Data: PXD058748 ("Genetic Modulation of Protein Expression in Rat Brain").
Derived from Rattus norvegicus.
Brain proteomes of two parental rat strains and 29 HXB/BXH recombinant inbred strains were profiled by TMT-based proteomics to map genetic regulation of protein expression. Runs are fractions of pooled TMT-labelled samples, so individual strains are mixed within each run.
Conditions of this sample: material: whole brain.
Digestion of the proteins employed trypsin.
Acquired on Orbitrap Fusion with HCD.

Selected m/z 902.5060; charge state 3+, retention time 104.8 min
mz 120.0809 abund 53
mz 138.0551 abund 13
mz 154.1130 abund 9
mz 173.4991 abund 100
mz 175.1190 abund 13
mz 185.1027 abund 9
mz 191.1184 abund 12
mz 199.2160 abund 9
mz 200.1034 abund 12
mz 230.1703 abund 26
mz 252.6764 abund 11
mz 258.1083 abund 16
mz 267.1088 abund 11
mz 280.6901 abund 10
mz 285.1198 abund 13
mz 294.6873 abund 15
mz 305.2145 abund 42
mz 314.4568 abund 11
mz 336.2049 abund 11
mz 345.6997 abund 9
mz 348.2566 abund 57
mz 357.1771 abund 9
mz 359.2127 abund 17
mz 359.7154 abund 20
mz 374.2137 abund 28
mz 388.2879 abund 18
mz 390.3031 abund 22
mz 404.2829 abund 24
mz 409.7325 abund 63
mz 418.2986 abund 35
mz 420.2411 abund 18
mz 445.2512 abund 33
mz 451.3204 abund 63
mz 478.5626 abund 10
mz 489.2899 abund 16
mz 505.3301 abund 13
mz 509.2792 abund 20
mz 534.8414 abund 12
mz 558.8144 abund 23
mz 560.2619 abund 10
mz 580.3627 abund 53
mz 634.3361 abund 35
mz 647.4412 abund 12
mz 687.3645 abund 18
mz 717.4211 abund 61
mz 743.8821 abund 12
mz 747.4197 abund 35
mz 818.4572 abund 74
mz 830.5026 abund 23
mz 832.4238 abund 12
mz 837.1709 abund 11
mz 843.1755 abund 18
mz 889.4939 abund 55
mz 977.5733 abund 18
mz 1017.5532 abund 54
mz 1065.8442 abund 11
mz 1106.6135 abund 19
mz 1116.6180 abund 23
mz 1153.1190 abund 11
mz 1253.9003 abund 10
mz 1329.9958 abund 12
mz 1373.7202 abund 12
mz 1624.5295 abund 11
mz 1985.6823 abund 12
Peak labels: 451.3204 y1 +K[+304.2071] | 580.3627 y2 +E | 717.4211 y3 +H | 359.2127 y3++ | 830.5026 y4 +L | 977.5733 y5 +F | 489.2899 y5++ | 1106.6135 y6 +E | 420.2411 b1 +[+304.2071]-D | 634.3361 b3 +VD | 747.4197 b4 +L | 818.4572 b5 +A | 889.4939 b6 +A | 1017.5532 b7 +Q | 1116.6180 b8 +V | 1373.7202 b10 +QE | 200.1034 AQ internal | 258.1083 QE internal | 267.1088 HE internal | 357.1771 VQE internal | 120.0809 F immonium | 305.2145 whole tag
First choice: [+304.2071]-DVDLAAQVQELLEFLHEK[+304.2071] (almost certain)
Elemental formula: C110[13C]14H199N25[15N]4O37
Mass error: +1.1 ppm
Explained intensity: 47%
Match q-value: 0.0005
Protein match: Kalirin (Kalrn, P97924)
Neutral mass: 2704.496 Da
Residues whose order the peaks leave open: V2-D3, Q9-E10